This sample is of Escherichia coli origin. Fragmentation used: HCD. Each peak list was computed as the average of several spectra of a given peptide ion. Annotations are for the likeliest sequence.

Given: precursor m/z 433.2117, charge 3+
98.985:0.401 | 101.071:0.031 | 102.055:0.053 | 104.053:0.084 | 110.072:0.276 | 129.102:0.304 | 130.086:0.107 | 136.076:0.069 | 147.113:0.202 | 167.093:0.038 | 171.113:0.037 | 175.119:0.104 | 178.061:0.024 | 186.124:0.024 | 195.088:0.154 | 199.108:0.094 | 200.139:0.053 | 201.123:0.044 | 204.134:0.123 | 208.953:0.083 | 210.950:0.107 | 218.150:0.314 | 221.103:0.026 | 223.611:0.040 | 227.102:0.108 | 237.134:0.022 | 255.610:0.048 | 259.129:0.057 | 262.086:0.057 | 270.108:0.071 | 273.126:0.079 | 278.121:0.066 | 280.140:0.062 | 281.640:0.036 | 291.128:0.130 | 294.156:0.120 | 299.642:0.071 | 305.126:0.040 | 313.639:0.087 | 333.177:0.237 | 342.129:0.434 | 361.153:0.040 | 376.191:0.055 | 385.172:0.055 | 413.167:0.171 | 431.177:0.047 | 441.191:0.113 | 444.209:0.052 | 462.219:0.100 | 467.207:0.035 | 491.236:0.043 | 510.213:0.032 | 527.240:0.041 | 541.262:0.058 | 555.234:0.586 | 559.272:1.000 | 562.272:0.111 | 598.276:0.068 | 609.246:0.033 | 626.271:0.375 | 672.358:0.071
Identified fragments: 102.055 immonium E, 104.053 immonium M, 110.072 immonium H, 129.102 y1-H2O, 130.086 y1-NH3, 147.113 y1, 167.093 y3²⁺, 195.088 b2, 199.108 int(PE-CO), 200.139 y2-H2O, 201.123 y2-NH3, 218.150 y2, 227.102 int(PE), 237.134 int(HV), 262.086 int(M(ox)N), 278.121 b5²⁺, 280.140 y5²⁺, 294.156 b3, 305.126 b6-NH3²⁺, 313.639 b6²⁺, 333.177 y3, 342.129 int(PED), 361.153 int(VM(ox)N), 413.167 int(PEDA), 441.191 b4, 444.209 y4-H2O, 462.219 y4, 491.236 b5-CH4SO, 527.240 a5, 541.262 y5-H2O, 555.234 b5, 559.272 y5, 562.272 b6-CH4SO, 598.276 a6, 609.246 b6-NH3, 626.271 b6, 672.358 y6
Peptide: GHVM(ox)NALPEDAK
Reliability: very strong, 99%
Modifications: oxidation on M4
Calculated mass: 1296.6132 Da
Intensity explained: 77%
Cleavages seen: 10 of 11
Protein: Mannitol-1-phosphate 5-dehydrogenase (mtlD, P09424)
Protein's organism: Escherichia coli
Stretches of unproven order: G1-H2